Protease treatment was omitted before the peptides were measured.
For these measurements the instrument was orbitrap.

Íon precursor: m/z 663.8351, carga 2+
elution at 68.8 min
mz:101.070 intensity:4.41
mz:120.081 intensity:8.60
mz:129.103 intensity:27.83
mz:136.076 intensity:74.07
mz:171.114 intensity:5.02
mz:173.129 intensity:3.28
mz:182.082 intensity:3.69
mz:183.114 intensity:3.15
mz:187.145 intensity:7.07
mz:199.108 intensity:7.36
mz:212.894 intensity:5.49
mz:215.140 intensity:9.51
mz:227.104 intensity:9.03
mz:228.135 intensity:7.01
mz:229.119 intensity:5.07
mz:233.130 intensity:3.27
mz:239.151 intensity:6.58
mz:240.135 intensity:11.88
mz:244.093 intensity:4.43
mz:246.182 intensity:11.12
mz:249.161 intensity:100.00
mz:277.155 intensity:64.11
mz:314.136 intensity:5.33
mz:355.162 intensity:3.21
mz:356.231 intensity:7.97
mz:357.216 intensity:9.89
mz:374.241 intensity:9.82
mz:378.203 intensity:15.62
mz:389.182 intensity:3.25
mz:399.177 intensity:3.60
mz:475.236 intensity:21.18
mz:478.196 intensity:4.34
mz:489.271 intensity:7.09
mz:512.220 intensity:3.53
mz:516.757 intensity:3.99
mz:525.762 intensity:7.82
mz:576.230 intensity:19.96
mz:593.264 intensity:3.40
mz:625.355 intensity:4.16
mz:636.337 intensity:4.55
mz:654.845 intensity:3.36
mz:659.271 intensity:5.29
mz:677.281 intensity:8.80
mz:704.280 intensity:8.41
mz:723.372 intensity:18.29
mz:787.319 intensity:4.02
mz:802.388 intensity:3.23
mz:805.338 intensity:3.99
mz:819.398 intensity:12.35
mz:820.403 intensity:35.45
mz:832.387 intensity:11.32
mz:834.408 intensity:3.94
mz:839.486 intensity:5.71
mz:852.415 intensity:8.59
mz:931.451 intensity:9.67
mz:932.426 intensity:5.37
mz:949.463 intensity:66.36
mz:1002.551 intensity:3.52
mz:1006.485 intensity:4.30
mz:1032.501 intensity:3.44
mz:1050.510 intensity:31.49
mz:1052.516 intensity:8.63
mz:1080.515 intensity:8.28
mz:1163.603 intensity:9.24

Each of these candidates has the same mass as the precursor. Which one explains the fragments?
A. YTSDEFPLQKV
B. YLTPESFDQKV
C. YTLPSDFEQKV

Option B, YLTPESFDQKV.

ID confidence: confident, 99%
Peaks accounted for: y2 at 246.182 | y3 at 374.241 | y4 at 489.271 | y5 at 636.337 | y6 at 723.372 | y7 at 852.415 | y8 at 949.463 | y8 2+ at 475.236 | y9 at 1050.510 | y9 2+ at 525.762 | y10 at 1163.603 | b2 at 277.155 | b3 at 378.203 | y3-H2O at 356.231 | y3-NH3 at 357.216 | y7-H2O at 834.408 | y8-H2O at 931.451 | y8-NH3 at 932.426 | y9-H2O at 1032.501 | y9-H2O 2+ at 516.757 | b7-H2O at 820.403 | a2 at 249.161 | internal-TP-CO at 171.114 | internal-LT-CO at 187.145 | internal-TP at 199.108 | internal-LT at 215.140 | internal-PE at 227.104 | internal-DQ at 244.093 | internal-PES at 314.136 | internal-SFDQ at 478.196 | internal-PESFD at 576.230 | immonium Q at 101.070 | immonium F at 120.081 | immonium Y at 136.076